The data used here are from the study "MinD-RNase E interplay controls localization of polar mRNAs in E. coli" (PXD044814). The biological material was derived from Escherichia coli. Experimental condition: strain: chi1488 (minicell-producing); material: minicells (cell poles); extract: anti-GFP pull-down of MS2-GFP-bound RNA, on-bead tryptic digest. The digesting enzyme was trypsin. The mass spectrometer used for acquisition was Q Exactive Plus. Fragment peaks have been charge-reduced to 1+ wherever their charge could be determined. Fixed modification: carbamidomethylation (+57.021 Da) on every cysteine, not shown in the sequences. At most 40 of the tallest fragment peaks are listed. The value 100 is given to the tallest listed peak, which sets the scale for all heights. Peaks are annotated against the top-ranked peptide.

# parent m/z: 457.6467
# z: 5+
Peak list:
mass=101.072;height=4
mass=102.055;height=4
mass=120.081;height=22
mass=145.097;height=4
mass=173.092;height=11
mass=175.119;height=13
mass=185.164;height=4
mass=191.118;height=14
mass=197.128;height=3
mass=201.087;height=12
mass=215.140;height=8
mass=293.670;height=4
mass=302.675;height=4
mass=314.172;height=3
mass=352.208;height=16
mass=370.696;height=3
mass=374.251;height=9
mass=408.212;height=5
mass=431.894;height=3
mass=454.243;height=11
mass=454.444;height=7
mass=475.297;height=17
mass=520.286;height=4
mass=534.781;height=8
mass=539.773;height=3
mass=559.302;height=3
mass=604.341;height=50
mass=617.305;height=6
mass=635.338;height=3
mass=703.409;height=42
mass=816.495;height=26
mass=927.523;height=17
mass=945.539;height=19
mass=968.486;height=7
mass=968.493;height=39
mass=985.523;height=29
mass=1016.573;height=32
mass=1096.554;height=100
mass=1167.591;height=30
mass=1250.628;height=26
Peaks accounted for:
175.12,y1+ +R
374.25,y3+ +AK
475.30,y4+ +T
604.34,y5+ +E
302.68,y5++
703.41,y6+ +V
352.21,y6++
816.50,y7+ +I
945.54,y8+ +E
1016.57,y9+ +A
370.70,b6++
968.49,b8+ +ID
1096.55,b9+ +Q
1167.59,b10+ +A
293.67,y5-H2O++
927.52,y8-H2O+
539.77,b9-H2O++
1250.63,b11-H2O+
191.12,a2+
454.24,p-NH3^5
145.10,internal AT-CO
173.09,internal AT
201.09,internal AE
314.17,internal AEI
101.07,imm(Q)
102.06,imm(E)
120.08,imm(F)
454.44,p-NH3^5 M+1
Putative peptide: AFDHRLIDQATAEIVETAKR, probability 99%
Elemental formula: C99H162N30O32
Precursor error: -0.0 ppm
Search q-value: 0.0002
Taxon: Escherichia coli
Observed mass: 2283.197 Da
Stretches of unproven order: A1-L6, I7-D8, A18-K19